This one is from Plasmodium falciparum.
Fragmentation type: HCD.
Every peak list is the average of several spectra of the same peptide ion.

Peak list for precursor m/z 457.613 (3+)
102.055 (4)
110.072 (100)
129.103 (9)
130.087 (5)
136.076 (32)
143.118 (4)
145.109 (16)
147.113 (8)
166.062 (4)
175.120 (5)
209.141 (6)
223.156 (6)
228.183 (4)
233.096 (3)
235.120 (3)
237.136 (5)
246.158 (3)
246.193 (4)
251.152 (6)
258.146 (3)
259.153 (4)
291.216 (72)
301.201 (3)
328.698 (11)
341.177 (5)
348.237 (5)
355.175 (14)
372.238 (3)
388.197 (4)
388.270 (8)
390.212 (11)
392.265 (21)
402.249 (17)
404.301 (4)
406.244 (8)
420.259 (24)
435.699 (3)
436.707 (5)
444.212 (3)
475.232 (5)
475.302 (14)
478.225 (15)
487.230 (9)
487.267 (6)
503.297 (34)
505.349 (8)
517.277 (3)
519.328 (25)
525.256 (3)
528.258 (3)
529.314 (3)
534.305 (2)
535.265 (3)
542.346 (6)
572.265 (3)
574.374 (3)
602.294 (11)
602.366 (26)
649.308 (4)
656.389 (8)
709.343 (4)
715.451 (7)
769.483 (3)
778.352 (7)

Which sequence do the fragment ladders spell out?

The 3+ precursor ion, m/z 457.613, has neutral mass 1369.817 Da.

y series, reading in from the C-terminus, initial value water plus a proton (19.018):
y1 291.216: +272.198 = K(+144.10)
y2 420.259: +129.043 = E
y3 519.328: +99.069 = V
y4 656.389: +137.061 = H
From the end of the y ladder to the whole peptide (MH+): 714.44 = an unread stretch

Here is the b series, read from the N-terminus and starting from a proton (1.007):
b1 246.158: +245.151 = T with the terminal +144.10
b3 390.212: +144.054 = maybe G + S; order not shown
b4 503.297: +113.085 = L/I
b5 602.366: +99.069 = V
b6 715.451: +113.085 = L/I

So far the sequence reads (itraq4)-T<gap 144.054>LVLHVEK(itraq4), with masses in place of the unread parts. L stands for leucine or isoleucine, which have the same mass.

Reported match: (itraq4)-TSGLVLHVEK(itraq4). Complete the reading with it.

SG weighs 144.053, for the gap of 144.054.
Whole peptide: calculated 1369.817 Da, measured 1369.817.

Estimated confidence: 99%
Peak identities: 110.072 is Imm-H | 291.216 is y1 | 503.297 is b4 | 602.366 is b5 | 519.328 is y3 | 420.259 is y2 | 402.249 is y2-H2O | 145.109 is cleaved tag | 475.302 is a4 | 390.212 is b3 | 328.698 is y4^2 | 656.389 is y4 | 715.451 is b6 | 209.141 is internal HV-CO | 251.152 is internal LH | 223.156 is internal LH-CO | 237.136 is internal HV | 102.055 is Imm-E | 246.158 is b1 | 574.374 is a5 | 258.146 is internal SGL